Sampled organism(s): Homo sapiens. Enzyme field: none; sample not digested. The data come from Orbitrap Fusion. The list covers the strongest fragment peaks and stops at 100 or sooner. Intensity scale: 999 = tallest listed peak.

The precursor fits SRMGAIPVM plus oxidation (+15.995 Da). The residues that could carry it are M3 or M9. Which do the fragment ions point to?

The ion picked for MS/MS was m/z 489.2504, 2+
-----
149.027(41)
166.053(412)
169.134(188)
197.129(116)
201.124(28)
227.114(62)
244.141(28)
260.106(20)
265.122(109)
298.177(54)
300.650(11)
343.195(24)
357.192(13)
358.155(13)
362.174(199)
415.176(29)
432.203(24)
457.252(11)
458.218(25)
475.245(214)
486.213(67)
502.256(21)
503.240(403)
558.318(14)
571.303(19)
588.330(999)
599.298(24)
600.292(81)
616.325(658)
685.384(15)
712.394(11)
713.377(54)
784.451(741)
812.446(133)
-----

Assigned site M9: SRMGAIPVM(ox). The site that agrees with y1 at 166.053, b5 at 503.240 and b6 at 616.325 is M9 and not M3.

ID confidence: almost certain
Identified fragments: y1 166.05 | internal PV-CO 169.13 | internal PV 197.13 | y2-CH4SO 201.12 | b2-NH3 227.11 | b2 244.14 | internal MGA 260.11 | y2 265.12 | y3-CH4SO 298.18 | b7^2 357.19 | b3-NH3 358.16 | y3 362.17 | b4-NH3 415.18 | b4 432.20 | y4-H2O 457.25 | a5 475.25 | b5-NH3 486.21 | b5 503.24 | a6 588.33 | b6-NH3 599.30 | b6 616.33 | a7 685.38 | b7 713.38 | a8 784.45 | b8 812.45